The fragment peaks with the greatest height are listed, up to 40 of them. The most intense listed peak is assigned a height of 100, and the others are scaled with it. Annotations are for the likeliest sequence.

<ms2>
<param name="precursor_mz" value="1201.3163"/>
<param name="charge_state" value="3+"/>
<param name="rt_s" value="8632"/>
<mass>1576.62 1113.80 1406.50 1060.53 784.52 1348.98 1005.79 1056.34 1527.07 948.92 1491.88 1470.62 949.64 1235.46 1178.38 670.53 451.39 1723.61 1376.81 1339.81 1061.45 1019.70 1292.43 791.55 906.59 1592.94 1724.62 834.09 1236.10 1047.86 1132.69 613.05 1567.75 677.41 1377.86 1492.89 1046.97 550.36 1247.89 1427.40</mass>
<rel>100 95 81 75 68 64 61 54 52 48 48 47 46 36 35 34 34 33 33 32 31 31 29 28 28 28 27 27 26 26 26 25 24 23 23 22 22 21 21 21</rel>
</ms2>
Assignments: 451.39 y1+, 550.36 y2+, 791.55 y4+, 906.59 y5+, 1019.70 y6+, 1247.89 y8+, 1376.81 y9+, 1491.88 y10+, 1592.94 y11+, 677.41 b3+, 613.05 b5++, 1339.81 b6+, 670.53 b6++, 784.52 b8++, 834.09 b9++, 948.92 b11++, 1005.79 b12++, 1056.34 b13++, 1113.80 b14++, 1178.38 b15++, 1235.46 b16++, 1292.43 b17++, 1348.98 b18++, 1406.50 b19++, 1470.62 b20++, 1527.07 b21++, 1576.62 b22++, 1046.97 b13-H2O++, 1377.86 y9+ M+1, 1492.89 y10+ M+1
Top hit: [TMTpro]-QEDK[TMTpro]DDLDVTELTN[Deamidated]EDLLDQLVK[TMTpro]
Est. probability: 0.95
PTMs: a TMTpro tag on the N-terminus, a TMTpro tag on K4, deamidation on N14 and a TMTpro tag on K23
Elemental formula: C137[13C]21H260N30[15N]6O57
Matched intensity: 79%
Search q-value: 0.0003
Protein match: Lamina-associated polypeptide 2, isoform alpha (TMPO, P42166)
Residues: 104-126
Protein's organism: Homo sapiens
Neutral mass: 3600.927 Da
Stretches of unproven order: Q1-D3, K4-D5, L7-D8, T10-E11

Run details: Taxonomy: Homo sapiens. The sample: strain: HEK293A; material: cells; extract: streptavidin pulldown of biotinylated proteins; multiplexed conditions: Galphaq(Q209L)-TurboID, Galphaq(wild type)-TurboID, TurboID-CaaX control. Protein cleavage by trypsin. For these measurements the instrument was Orbitrap Fusion and fragmentation was done by CID. MS2 resolution: low (0.5 m/z tolerance).